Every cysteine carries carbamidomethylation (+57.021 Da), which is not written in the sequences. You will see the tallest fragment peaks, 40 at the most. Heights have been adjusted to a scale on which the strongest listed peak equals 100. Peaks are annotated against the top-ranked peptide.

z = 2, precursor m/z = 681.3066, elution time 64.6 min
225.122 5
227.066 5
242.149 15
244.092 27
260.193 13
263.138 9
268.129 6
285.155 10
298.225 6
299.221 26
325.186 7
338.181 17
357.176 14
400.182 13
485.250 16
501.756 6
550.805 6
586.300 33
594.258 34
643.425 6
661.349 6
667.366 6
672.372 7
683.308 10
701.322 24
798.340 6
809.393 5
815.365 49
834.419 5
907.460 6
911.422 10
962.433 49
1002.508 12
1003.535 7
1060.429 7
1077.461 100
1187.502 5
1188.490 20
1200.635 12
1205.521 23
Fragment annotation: y2 = 338.181 | y3 = 485.250 | y4 = 586.300 | y5 = 701.322 | y6 = 815.365 | y7 = 962.433 | y8 = 1077.461 | y9 = 1205.521 | b2 = 285.155 | b3 = 400.182 | b9 = 1187.502 | y5-H2O = 683.308 | y6-NH3 = 798.340 | y8-NH3 = 1060.429 | y9-NH3 = 1188.490 | y9-H2O++ = 594.258 | b2-NH3 = 268.129 | internal QD = 244.092
Leading candidate: [Carbamyl]-IQDFNDTFYR
ID confidence: secure, 99%
Modifications: carbamylation on the N-terminus
Elemental formula: C61H84N16O20
Calculated mass: 1360.6048 Da
Matched intensity: 70%
Backbone bonds with an ion: 9 of 9
Protein match: NEDD8-activating enzyme E1 catalytic subunit (UBA3, Q8TBC4)
Protein positions: 148-157
Organism: Homo sapiens
Residues whose order the peaks leave open: none

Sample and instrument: Organism of origin: Homo sapiens. Sample conditions: strain: BT-474; material: cultured breast cancer cells; extract: full proteome, hydrophilic strong anion exchange fractionation; fraction: 19. enzyme=trypsin. The peptide ions were fragmented by HCD.